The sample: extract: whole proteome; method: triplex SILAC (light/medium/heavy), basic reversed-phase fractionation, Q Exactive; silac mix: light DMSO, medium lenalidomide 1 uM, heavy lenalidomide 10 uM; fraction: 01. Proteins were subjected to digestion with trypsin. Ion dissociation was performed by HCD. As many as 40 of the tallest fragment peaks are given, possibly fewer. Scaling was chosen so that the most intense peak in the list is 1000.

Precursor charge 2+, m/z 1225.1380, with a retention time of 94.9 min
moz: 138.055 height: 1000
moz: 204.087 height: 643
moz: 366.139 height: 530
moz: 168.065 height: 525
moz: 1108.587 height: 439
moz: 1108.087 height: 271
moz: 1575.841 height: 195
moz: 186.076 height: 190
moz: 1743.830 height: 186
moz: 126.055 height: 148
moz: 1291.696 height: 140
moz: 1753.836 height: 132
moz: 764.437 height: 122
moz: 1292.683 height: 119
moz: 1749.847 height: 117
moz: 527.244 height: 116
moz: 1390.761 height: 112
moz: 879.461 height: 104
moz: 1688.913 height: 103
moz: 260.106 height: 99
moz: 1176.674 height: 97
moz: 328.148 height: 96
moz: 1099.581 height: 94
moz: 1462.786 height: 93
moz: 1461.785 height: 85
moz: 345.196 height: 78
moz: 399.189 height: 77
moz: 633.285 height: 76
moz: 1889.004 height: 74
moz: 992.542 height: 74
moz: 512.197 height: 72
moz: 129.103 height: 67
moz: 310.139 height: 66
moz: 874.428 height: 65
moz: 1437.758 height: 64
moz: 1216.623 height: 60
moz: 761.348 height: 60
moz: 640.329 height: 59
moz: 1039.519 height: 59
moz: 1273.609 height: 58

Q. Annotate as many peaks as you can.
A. 764.437: y7+; 879.461: y8+; 992.542: y9+; 1176.674: y11+; 1291.696: y12+; 1390.761: y13+; 1461.785: y14+; 1575.841: y15+; 1688.913: y16+; 1108.087: y21++; 633.285: b6+; 761.348: b7+; 874.428: b8+; 1273.609: b12+; 129.103: y1-H2O+; 1099.581: y21-NH3++; 1216.623: precursor-NH3++; 310.139: PTE-H2O internal; 328.148: PTE internal; 399.189: APTE internal; 527.244: PTEAQ internal; 640.329: PTEAQL internal; 1108.587: y21++ iso1; 1462.786: y14+ iso1

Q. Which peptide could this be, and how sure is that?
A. YAPTEAQLNAVDALIDSMSLAKK (0.99)

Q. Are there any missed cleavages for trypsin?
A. 1, on the C-terminal side of K22.

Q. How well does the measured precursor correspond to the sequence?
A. The error is +1.8 ppm, given a calculated m/z of 1225.1358.